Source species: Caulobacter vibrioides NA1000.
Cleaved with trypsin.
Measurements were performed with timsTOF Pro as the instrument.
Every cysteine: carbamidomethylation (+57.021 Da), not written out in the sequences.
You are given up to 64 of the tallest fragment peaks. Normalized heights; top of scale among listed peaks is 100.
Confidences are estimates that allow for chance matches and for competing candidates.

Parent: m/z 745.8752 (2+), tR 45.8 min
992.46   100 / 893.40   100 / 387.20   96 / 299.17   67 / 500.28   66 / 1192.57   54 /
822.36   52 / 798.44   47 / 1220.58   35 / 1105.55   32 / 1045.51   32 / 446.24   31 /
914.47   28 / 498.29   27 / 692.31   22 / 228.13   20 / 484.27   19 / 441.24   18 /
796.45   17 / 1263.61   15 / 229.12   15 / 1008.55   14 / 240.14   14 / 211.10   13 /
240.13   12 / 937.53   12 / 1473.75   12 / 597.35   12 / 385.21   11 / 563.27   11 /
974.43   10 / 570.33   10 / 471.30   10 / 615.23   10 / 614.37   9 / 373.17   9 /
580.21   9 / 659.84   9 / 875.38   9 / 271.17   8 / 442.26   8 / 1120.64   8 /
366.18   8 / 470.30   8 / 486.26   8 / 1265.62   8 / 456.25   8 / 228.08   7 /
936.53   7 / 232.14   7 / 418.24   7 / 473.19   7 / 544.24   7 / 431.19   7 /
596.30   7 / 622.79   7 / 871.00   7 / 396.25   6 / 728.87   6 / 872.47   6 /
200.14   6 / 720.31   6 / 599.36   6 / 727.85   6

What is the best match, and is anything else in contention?
NLAFMDWLLPDR [99%]

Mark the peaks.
[(387.20, "y3+"), (299.17, "b3+"), (500.28, "y4+"), (1192.57, "y9+"), (1045.51, "y8+"), (446.24, "b4+"), (914.47, "y7+"), (692.31, "b6+"), (228.13, "b2+"), (1263.61, "y10+"), (211.10, "b2-NH3+"), (974.43, "b8-NH3+"), (271.17, "a3+"), (418.24, "a4+")]

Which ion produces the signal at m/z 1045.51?
m/z 1045.51 is assigned as y8+, that is, the last 8 residues (MDWLLPDR), charge 1+.

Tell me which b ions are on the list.
b2, b3, b4 and b6.

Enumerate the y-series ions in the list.
y3, y4, y7, y8, y9 and y10.

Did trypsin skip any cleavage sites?
Missed sites: 0.